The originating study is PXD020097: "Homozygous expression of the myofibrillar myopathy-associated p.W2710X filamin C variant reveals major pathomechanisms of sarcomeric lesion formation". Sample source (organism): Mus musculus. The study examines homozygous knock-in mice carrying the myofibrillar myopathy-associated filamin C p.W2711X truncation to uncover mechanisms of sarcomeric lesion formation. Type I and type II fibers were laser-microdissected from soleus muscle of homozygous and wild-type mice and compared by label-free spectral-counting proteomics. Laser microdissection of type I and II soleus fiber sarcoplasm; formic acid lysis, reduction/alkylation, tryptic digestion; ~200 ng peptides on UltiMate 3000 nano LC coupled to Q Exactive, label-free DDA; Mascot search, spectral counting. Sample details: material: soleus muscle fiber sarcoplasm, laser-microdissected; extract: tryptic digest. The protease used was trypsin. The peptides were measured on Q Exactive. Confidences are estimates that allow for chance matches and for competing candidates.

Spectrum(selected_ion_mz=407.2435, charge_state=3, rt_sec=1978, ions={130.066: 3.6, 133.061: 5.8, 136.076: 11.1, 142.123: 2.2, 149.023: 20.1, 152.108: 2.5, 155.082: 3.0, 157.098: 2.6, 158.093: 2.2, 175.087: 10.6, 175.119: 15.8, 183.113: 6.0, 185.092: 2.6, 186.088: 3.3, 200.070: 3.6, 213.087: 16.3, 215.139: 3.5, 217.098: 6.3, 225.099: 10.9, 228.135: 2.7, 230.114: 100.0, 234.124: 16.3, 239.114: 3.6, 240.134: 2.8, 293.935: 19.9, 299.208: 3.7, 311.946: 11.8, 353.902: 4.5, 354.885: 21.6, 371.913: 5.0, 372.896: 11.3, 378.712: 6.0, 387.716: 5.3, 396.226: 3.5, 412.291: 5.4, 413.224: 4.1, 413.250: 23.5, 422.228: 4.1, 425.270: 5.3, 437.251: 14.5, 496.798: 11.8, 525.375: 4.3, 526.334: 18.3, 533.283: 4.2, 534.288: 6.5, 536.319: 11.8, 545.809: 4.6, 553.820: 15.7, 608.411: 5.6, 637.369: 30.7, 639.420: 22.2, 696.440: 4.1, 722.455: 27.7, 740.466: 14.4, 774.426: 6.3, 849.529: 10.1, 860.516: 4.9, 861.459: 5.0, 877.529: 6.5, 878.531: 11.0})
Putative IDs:
1. IK(+57.02)NYIVEKR (prob. 25%)
2. (+57.02)-IKNYIVEKR (prob. 15%)
The fragments leave the site open.
Assigned peaks under the best match: 136.076 Imm-Y; 158.093 y(1)-NH3; 175.119 y(1); 299.208 b(2); 396.226 b(3)-NH3; 413.250 b(3); 553.820 y(8)++